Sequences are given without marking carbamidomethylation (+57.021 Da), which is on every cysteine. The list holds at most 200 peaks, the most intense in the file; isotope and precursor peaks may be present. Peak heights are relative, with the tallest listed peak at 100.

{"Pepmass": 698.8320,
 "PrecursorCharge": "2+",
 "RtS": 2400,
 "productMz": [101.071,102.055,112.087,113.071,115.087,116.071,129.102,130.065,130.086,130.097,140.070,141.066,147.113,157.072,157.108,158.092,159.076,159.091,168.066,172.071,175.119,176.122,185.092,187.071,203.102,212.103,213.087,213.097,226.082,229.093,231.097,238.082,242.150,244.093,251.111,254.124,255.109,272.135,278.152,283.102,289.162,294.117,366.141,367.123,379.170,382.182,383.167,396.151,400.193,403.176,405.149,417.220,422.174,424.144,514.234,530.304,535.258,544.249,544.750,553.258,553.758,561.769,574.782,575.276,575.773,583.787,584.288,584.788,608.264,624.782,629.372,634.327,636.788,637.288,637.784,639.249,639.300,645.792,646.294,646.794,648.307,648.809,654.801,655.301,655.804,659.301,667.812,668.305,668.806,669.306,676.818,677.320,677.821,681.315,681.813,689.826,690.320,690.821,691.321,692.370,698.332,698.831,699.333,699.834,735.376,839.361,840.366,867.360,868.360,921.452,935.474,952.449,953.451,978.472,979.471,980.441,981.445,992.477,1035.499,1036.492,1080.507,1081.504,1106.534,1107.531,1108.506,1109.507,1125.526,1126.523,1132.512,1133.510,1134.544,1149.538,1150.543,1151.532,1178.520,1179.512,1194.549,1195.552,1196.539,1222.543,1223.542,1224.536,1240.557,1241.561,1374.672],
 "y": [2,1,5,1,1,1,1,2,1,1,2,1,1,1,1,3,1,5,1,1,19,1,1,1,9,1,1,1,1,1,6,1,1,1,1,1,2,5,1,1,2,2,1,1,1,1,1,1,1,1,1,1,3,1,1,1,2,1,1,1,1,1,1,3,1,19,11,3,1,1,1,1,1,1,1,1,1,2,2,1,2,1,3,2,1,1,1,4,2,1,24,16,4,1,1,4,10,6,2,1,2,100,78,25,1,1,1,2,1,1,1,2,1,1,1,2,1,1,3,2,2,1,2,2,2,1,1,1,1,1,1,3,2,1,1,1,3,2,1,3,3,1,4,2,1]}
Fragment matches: -
Ranking: unknown

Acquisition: organism=Mus musculus. Sample details: strain: CD1; material: plasma; extract: heparin-bound fraction; health: normal pancreas. Protein cleavage by trypsin. Note that the instrument was Q Exactive.